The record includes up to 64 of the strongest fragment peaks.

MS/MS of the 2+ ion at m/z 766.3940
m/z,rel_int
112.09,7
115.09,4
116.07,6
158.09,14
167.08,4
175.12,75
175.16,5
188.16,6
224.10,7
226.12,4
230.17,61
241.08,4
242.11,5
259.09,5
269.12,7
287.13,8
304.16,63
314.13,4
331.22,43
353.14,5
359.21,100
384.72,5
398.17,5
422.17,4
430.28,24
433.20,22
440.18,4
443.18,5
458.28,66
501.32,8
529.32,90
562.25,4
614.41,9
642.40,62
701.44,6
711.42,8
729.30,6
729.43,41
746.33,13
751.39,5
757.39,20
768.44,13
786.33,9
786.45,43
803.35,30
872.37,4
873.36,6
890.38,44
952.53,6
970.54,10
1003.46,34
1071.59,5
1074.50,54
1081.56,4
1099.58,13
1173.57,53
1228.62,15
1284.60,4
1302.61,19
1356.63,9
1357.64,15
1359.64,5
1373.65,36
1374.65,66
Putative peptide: (tmt)-EVALSGPSEEER [0.99]
Chemical formula: C61[13C]4H107N16[15N]O25 | Monoisotopic mass: 1530.7729 Da | Intensity explained: 84% | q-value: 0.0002 | Species: Chlamydomonas reinhardtii | Observed mass: 1530.773 Da | Residues the ladder does not order: P7-S8
Peak assignments: Imm-R-NH3 112.09, y1-NH3 158.09, y1 175.12, SGP-H2O internal 224.10, tag ion 230.17, EE-H2O internal 241.08, SGP internal 242.11, EE internal 259.09, y2-NH3 287.13, y2 304.16, PSE internal 314.13, a1 331.22, b1 359.21, a2 430.28, y3 433.20, PSEE internal 443.18, b2 458.28, a3 501.32, b3 529.32, y4 562.25, a4 614.41, b4 642.40, a5 701.44, b5-H2O 711.42, y6-NH3 729.30, b5 729.43, y6 746.33, parent-H2O 2+ 757.39, b6-H2O 768.44, y7-NH3 786.33, b6 786.45, y7 803.35, y8-H2O 872.37, y8-NH3 873.36, y8 890.38, b8-H2O 952.53, b8 970.54, y9 1003.46, a9 1071.59, y10 1074.50, b9-H2O 1081.56, b9 1099.58, y11 1173.57, b10 1228.62

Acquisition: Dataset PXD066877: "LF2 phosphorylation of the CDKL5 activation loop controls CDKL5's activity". The analysed material came from Chlamydomonas reinhardtii. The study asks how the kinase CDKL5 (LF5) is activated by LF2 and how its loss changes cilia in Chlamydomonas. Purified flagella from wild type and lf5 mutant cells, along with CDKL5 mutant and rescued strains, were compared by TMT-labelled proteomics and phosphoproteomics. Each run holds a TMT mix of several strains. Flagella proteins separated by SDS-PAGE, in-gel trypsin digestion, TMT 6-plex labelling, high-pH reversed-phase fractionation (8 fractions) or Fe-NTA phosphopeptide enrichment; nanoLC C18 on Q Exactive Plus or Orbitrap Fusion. Proteolysis was carried out with trypsin. MS/MS fragmentation: HCD.